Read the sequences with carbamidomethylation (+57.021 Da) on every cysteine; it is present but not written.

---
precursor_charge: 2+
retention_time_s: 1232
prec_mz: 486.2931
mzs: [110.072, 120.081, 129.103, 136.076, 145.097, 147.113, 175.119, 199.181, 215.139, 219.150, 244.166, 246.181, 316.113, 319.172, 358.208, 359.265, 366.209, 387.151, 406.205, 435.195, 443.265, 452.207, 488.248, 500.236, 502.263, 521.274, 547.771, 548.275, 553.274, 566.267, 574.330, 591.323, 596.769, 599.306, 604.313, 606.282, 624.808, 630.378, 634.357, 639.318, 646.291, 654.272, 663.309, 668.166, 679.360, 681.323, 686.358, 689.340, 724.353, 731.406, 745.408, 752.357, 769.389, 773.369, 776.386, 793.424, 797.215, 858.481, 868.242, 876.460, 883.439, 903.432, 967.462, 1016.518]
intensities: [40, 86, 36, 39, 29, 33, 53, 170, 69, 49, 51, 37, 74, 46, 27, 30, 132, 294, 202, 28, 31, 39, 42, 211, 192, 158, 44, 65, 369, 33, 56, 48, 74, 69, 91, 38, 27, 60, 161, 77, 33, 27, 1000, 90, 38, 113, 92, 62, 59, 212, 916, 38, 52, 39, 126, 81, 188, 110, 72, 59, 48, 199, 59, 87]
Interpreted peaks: y1 at 147.113, y2 at 246.181, y3 at 359.265, y6 at 630.378, y7 at 745.408, y1-H2O at 129.103, a2 at 199.181
Candidate: LIDEAAIVK (99%)
PTMs: none; Molecular formula: C44H78N10O14; Calculated mass: 970.5699 Da; Precursor mass error: +1.8 ppm; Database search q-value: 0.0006; Neutral mass: 970.572 Da

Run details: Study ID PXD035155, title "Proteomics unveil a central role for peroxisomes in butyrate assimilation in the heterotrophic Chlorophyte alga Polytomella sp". The sample was sourced from Polytomella sp. SAG 198.80. Recorded for this sample: strain: SAG 198.80; material: cells; medium: HAP medium with acetate (1 gC/L); time: exponential growth phase. Digestion: trypsin. Measured on Q Exactive HF.